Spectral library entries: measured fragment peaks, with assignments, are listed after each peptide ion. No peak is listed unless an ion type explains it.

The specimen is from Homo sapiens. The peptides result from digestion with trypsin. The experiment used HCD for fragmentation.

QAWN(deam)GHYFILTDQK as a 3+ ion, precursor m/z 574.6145
159.092	1000 = Imm-W,
604.330	889 = y5,
258.145	842 = y2-NH3,
275.171	718 = y2,
491.246	682 = y4,
864.483	521 = y7,
717.414	492 = y6,
257.161	450 = y2-H2O,
668.830	399 = y11^2+,
187.087	345 = y3-NH3^2+,
568.945	342 = prec-H2O^3+ M+1,
988.397	336 = b8-NH3,
677.279	331 = b6-H2O,
136.076	316 = Imm-Y,
1027.547	306 = y8,
182.093	267 = b2-H2O,
483.199	249 = b4-H2O,
369.155	243 = b3-NH3,
420.675	228 = b7-H2O^2+,
494.209	225 = b8-H2O^2+,
129.102	214 = y1-H2O,
568.611	209 = prec-H2O^3+,
390.199	193 = y3,
339.143	191 = b6-H2O^2+,
1101.479	185 = b9-NH3,
172.108	174 = a2,
310.114	160 = internal N(deam)GH,
761.870	157 = y12^2+,
550.750	148 = b9-H2O^2+,
473.179	135 = internal N(deam)GHY,
120.081	132 = Imm-F,
540.221	130 = b5-H2O,
715.330	128 = b12-H2O^2+,
200.103	126 = b2,
841.331	120 = b7-NH3,
147.113	117 = y1,
183.077	116 = b2-NH3,
110.072	113 = Imm-H,
611.315	98 = y10^2+,
840.343	92 = b7-H2O,
368.172	91 = b3-H2O,
586.321	82 = y5-H2O,
130.086	77 = y1-NH3,
386.183	73 = b3,
195.088	70 = internal GH,
753.362	70 = y12-NH3^2+,
659.825	68 = y11-H2O^2+,
987.412	65 = b8-H2O,
496.195	57 = internal WN(deam)GH,
358.151	57 = internal GHY,
330.167	52 = internal LTD,
227.176	48 = internal IL,
1100.490	48 = b9-H2O,
458.224	47 = internal LTDQ,
582.808	46 = y9^2+,
312.156	45 = internal LTD-H2O,
199.181	40 = internal IL-CO,
217.082	37 = internal TD,
215.139	37 = internal LT,
345.141	36 = internal TDQ
Confidence in the match: 99%

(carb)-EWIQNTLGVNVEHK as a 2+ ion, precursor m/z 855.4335
359.135	1000 = b2,
782.417	672 = y7,
1110.584	540 = y10,
1238.645	535 = y11,
1221.614	513 = y11-NH3,
472.218	404 = b3,
895.488	336 = y8,
626.323	309 = y5,
996.550	280 = y9,
676.375	216 = y12^2+,
1093.560	211 = y10-NH3,
1092.583	183 = y10-H2O,
797.358	176 = b6-H2O,
284.172	173 = y2,
442.227	102 = internal VNVE,
611.317	96 = y11-NH3^2+,
444.223	95 = a3,
147.113	82 = y1,
1351.747	78 = y12,
343.159	74 = internal NVE,
413.212	71 = y3,
725.395	63 = y6,
395.200	63 = y3-H2O,
815.371	62 = b6,
610.826	55 = y11-H2O^2+,
313.188	51 = internal VNV
Confidence in the match: 99%

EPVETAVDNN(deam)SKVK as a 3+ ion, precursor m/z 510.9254
461.307	1000 = y4,
209.091	860 = b2-H2O,
805.403	847 = y7,
690.376	725 = y6,
229.118	541 = internal VE,
576.336	504 = y5,
173.092	446 = internal TA,
129.102	368 = y1-H2O,
538.783	354 = y10^2+,
145.097	351 = internal TA-CO,
143.118	323 = internal AV-CO,
201.123	311 = internal VE-CO,
147.113	301 = y1,
788.381	293 = y7-NH3,
231.157	270 = y4^2+,
452.739	268 = y8^2+,
594.298	267 = y11-H2O^2+,
904.472	256 = y8,
246.181	230 = y2,
312.154	225 = internal VET-H2O,
213.087	207 = internal ET-H2O,
488.258	202 = y9^2+,
673.351	183 = y6-NH3,
403.206	172 = y7^2+,
787.394	170 = y7-H2O,
130.086	169 = y1-NH3,
284.124	167 = internal ETA-H2O,
345.693	146 = y6^2+,
430.228	134 = internal N(deam)SKV,
171.112	126 = internal AV,
672.368	126 = y6-H2O,
215.103	119 = internal VD,
374.276	115 = y3,
330.165	114 = internal VET,
558.324	113 = y5-H2O,
286.138	112 = internal AVD,
315.202	112 = internal SKV,
308.159	94 = b3-H2O,
326.170	84 = b3,
443.736	83 = y8-H2O^2+,
216.134	83 = internal SK,
302.134	82 = internal ETA,
603.304	82 = y11^2+,
230.076	80 = internal DN,
887.447	79 = y8-NH3,
228.170	78 = y2-H2O,
529.776	77 = y10-H2O^2+,
652.833	76 = y12^2+,
443.297	76 = y4-H2O,
231.097	73 = internal ET,
538.249	69 = b5-H2O,
387.185	60 = internal TAVD,
297.191	59 = internal SKV-H2O,
437.202	58 = b4-H2O,
288.671	38 = y5^2+,
609.285	35 = b6-H2O,
886.456	35 = y8-H2O,
627.299	34 = b6,
401.202	33 = internal VETA
Confidence in the match: 98%

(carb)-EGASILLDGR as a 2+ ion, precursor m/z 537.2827
573.336	1000 = y5,
232.140	947 = y2,
230.077	927 = b2,
773.452	880 = y7,
901.510	764 = y9,
199.181	699 = internal IL-CO,
173.056	663 = b1,
460.251	457 = y4,
686.419	382 = y6,
175.119	365 = y1,
370.136	351 = b4-H2O,
145.061	295 = a1,
301.114	295 = b3,
347.167	257 = y3,
227.176	218 = internal IL,
483.220	141 = b5-H2O,
173.129	116 = internal SI-CO,
883.503	110 = y9-H2O,
158.092	107 = y1-NH3,
388.147	100 = b4,
330.141	99 = y3-NH3,
314.208	94 = internal SIL,
201.123	90 = internal SI,
216.098	79 = internal GAS,
342.202	79 = internal LLD,
755.445	75 = y7-H2O,
443.225	74 = y4-NH3,
555.325	67 = y5-H2O,
229.118	66 = internal LD,
556.310	60 = y5-NH3,
254.150	59 = internal ASI-H2O,
159.077	58 = internal AS,
215.114	51 = y2-NH3,
272.161	49 = internal ASI,
198.087	47 = internal GAS-H2O
Confidence in the match: 99%